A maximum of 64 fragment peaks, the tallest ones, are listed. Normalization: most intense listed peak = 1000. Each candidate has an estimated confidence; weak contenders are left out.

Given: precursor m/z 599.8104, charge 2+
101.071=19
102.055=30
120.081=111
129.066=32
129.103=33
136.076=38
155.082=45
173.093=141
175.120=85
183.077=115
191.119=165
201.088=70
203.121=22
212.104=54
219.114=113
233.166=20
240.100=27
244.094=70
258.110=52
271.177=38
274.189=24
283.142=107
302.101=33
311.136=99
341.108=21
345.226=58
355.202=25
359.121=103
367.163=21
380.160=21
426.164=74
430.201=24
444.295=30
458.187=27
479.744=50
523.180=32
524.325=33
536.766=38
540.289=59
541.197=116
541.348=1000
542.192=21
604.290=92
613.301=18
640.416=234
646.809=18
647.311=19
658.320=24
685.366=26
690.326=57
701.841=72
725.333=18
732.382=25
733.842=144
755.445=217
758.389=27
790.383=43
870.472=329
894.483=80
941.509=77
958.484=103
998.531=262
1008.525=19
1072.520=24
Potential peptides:
#1 EAGADDVPVAVR (prob. 0.99)
PTMs: none | Intensity explained: 64% | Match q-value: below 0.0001 | Protein match: Phosphoenolpyruvate synthase (DVU_1833, Q72B07) | Position in protein: 193-204
Peaks accounted for:
y1	175.120
y2	274.189
y3	345.226
y4	444.295
y5	541.348
y6	640.416
y7	755.445
y8	870.472
y9	941.509
y10	998.531
b2	201.088
b3	258.110
y5-NH3	524.325
b2-H2O	183.077
b3-H2O	240.100
b4-H2O	311.136
b5-H2O	426.164
b6-H2O	541.197
a1	102.055
a2	173.093
internal AG-CO	101.071
internal AG	129.066
internal GAD	244.094
internal ADD	302.101
internal GADD	359.121
Apparently also in the isolation window: AFISSGYNPEKPM(ox)ANR, charge 3, m/z 599.96; its peaks: b2 219.114, y5 604.290, y6 732.382, y8 958.484, y9 1072.520

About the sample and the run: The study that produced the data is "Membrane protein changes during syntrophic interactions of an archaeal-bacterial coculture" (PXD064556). The study's record names Nitratidesulfovibrio vulgaris str. Hildenborough and Methanococcus maripaludis S2. Sample conditions: material: whole cells; medium: CCMA medium, anaerobic, 37 °C; time: stationary phase. Protease: trypsin. Measured on Orbitrap Exploris 480 (HCD).